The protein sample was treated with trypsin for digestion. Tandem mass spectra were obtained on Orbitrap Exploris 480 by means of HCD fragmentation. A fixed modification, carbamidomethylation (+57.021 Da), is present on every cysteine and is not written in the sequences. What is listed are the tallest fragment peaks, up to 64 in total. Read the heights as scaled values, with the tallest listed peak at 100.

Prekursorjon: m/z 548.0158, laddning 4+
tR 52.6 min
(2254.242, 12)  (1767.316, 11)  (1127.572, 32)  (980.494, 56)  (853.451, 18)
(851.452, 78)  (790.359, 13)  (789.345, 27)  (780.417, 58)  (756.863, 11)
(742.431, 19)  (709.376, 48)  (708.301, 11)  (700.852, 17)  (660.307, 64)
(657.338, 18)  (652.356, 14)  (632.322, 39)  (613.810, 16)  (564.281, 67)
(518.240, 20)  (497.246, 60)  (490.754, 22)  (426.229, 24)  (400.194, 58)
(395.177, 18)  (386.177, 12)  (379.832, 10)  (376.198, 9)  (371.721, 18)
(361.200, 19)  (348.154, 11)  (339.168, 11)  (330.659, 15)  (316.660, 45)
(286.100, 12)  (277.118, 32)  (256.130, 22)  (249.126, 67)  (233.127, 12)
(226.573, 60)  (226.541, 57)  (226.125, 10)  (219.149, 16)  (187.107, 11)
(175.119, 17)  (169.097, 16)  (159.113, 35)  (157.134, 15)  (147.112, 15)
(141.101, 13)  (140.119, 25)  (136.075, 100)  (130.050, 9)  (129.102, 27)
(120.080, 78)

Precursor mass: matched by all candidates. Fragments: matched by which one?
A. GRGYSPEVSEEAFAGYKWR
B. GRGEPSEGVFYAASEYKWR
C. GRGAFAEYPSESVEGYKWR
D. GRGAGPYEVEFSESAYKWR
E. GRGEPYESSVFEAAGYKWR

E, which is GRGEPYESSVFEAAGYKWR.

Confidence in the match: confident
Fragment annotation:
| m/z | ion |
|---|---|
| 175.119 | y1 |
| 361.200 | y2 |
| 652.356 | y4 |
| 709.376 | y5 |
| 780.417 | y6 |
| 851.452 | y7 |
| 426.229 | y7^2 |
| 980.494 | y8 |
| 490.754 | y8^2 |
| 1127.572 | y9 |
| 564.281 | y9^2 |
| 613.810 | y10^2 |
| 657.338 | y11^2 |
| 700.852 | y12^2 |
| 400.194 | b4 |
| 497.246 | b5 |
| 249.126 | b5^2 |
| 660.307 | b6 |
| 330.659 | b6^2 |
| 789.345 | b7 |
| 395.177 | b7^2 |
| 756.863 | y13-NH3^2 |
| 386.177 | b7-H2O^2 |
| 159.113 | internal-SV-CO |
| 169.097 | internal-SV-H2O |
| 187.107 | internal-SV |
| 277.118 | internal-FE |
| 348.154 | internal-FEA |
| 120.080 | imm. F |
| 136.075 | imm. Y |